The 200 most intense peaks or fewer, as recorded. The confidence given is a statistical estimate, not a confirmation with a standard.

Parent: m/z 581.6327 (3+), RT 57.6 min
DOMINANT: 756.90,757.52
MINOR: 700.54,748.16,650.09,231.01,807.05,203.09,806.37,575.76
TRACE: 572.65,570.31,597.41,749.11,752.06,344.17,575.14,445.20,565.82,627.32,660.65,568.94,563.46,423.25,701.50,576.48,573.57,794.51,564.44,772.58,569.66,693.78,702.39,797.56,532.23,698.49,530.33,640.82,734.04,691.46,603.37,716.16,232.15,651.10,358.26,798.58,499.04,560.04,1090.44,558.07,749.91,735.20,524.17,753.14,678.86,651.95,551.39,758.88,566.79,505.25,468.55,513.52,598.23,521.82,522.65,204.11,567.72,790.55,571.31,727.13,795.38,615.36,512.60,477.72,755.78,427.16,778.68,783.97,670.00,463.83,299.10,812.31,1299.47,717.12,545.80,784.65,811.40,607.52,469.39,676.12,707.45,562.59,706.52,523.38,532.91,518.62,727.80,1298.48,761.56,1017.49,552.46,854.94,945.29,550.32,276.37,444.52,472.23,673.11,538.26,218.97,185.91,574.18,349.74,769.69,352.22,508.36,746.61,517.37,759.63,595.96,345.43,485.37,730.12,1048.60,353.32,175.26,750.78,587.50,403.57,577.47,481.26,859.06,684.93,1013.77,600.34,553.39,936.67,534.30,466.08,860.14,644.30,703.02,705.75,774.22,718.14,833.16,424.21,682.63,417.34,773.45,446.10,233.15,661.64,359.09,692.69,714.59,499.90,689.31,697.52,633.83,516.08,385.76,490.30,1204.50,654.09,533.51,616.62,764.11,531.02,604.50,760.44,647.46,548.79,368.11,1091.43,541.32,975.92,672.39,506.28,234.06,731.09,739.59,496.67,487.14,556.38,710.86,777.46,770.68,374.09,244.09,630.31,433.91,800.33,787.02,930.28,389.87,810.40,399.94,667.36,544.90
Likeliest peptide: MVLTPTYHVYDLYK
Reliability: 90%
Modified residues: none
Chemical formula: C83H123N17O22S
Calculated mass: 1741.8749 Da
Precursor error: +0.8 ppm
Share of listed intensity explained: 48%
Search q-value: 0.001
Taxon: Butyrivibrio fibrisolvens
Observed mass: 1741.876 Da
Stretches of unproven order: M1-V2, P5-K14
Peaks accounted for:
a2 203.09
b2 231.01
b3 344.17
b4 445.20
b4+i 446.10
precursor-H2O^3 575.76
y10^2 650.09
y11^2 700.54
y12-H2O^2 or y12-NH3^2 748.16
y12^2 756.90

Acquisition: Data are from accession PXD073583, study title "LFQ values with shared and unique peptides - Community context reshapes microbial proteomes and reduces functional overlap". Experimental condition: medium: YCFA medium. Enzyme: trypsin. Fragmentation type: CID. MS2 resolution: low (0.5 m/z tolerance).